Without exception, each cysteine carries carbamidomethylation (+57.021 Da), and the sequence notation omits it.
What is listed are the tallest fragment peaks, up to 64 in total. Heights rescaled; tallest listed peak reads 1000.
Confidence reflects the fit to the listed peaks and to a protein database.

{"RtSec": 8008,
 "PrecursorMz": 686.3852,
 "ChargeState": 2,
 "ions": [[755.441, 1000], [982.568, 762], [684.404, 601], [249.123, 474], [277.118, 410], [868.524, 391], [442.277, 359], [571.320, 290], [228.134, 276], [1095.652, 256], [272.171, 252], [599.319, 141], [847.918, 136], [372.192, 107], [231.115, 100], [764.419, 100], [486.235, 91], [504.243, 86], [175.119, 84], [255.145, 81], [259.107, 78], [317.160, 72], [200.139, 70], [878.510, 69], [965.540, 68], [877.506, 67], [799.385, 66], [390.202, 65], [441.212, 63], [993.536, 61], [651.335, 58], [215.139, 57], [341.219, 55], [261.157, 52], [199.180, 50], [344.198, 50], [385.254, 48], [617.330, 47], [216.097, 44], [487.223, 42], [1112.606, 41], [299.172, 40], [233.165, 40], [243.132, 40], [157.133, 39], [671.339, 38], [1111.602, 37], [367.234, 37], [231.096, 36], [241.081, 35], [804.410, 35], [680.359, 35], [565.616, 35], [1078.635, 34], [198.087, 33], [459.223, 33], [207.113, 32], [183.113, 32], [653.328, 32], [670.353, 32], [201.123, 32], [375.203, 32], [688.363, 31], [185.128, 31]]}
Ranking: {"EFINLALEGLPR": "very strong, 99%"}
PTMs: none
Molecular formula: C63H102N16O18
Mass error: +0.0 ppm
Explained intensity: 82%
Backbone bonds with an ion: 10 of 11
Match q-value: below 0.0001
Protein: Uncharacterized protein (aq_966, O67096)
Residues: 95-106
Marked peaks: 755.441 = y7, 982.568 = y9, 684.404 = y6, 249.123 = a2, 277.118 = b2, 868.524 = y8, 442.277 = y4, 571.320 = y5, 228.134 = internal-IN, 1095.652 = y10, 272.171 = y2, 599.319 = b5-H2O, 372.192 = b3-H2O, 486.235 = b4-H2O, 504.243 = b4, 175.119 = y1, 255.145 = y2-NH3, 259.107 = b2-H2O, 200.139 = internal-IN-CO, 965.540 = y9-NH3, 390.202 = b3, 215.139 = internal-LE-CO, 341.219 = internal-INL, 261.157 = internal-FI, 385.254 = y3, 617.330 = b5, 487.223 = b4-NH3, 299.172 = internal-NLA, 233.165 = internal-FI-CO, 243.132 = internal-LE, 157.133 = internal-LA-CO, 671.339 = b6-NH3, 1078.635 = y10-NH3, 670.353 = b6-H2O, 375.203 = internal-FIN, 688.363 = b6, 185.128 = internal-LA

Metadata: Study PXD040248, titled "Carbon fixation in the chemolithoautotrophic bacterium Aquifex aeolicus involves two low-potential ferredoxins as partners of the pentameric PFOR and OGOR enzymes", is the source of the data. Species of origin: Aquifex aeolicus. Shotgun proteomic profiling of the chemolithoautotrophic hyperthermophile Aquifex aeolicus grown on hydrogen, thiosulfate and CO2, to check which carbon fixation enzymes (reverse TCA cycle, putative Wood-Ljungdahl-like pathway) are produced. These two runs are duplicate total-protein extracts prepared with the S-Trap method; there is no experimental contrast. Sample details: strain: VF5; material: cells; medium: SME mineral medium with thiosulfate under H2/CO2; time: late exponential phase; extract: total protein extract (5% SDS), S-Trap digestion. Protease used: trypsin. Setup: Q Exactive, HCD.